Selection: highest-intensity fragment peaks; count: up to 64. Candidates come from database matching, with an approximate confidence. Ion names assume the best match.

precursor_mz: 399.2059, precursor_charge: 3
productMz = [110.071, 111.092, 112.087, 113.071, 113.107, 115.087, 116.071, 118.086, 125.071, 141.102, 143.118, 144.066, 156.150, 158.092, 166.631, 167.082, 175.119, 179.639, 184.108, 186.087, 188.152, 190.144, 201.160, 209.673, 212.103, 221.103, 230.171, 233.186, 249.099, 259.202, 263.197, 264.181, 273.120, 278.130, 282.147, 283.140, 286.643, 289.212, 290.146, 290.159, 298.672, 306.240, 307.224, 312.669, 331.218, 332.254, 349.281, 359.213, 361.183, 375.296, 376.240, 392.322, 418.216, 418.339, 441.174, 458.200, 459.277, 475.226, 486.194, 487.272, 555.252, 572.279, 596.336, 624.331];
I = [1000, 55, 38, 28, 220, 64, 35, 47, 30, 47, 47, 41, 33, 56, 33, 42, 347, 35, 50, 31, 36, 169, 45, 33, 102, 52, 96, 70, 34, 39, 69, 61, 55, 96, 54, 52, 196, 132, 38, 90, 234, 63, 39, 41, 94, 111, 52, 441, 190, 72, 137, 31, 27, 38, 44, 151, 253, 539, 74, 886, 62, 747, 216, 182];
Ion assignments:
y1: 175.119
y2: 290.146
y3: 361.183
y4: 475.226
y5: 572.279
y5^2+: 286.643
b1: 359.213
b2: 487.272
b3: 624.331
b3^2+: 312.669
b5^2+: 418.216
y1-NH3: 158.092
y2-NH3: 273.120
y4-NH3: 458.200
y5-NH3: 555.252
y5-NH3^2+: 278.130
a1: 331.218
a2: 459.277
a3: 596.336
internal-PN-CO: 184.108
internal-NA: 186.087
internal-PN: 212.103
internal-PNA: 283.140
imm. H: 110.071
imm. R-NH3: 112.087
cleaved tag: 230.171
Peptide: (+229.16)-EQHPNADR 0.99
Calculated mass: 1194.5944 Da
Bond coverage: 7 of 7
Measured neutral mass: 1194.596 Da

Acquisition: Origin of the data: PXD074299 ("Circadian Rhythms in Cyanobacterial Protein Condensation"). The sample originates from Synechococcus elongatus PCC 7942 = FACHB-805. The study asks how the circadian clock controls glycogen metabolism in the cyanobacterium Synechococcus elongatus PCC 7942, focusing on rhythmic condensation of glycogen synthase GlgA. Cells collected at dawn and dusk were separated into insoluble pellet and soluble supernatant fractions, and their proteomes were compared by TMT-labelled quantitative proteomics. Recorded for this sample: strain: PCC 7942; time: dawn; extract: insoluble pellet fraction. Protein digestion was performed with trypsin. Which instrument and fragmentation? Orbitrap Fusion Lumos and HCD.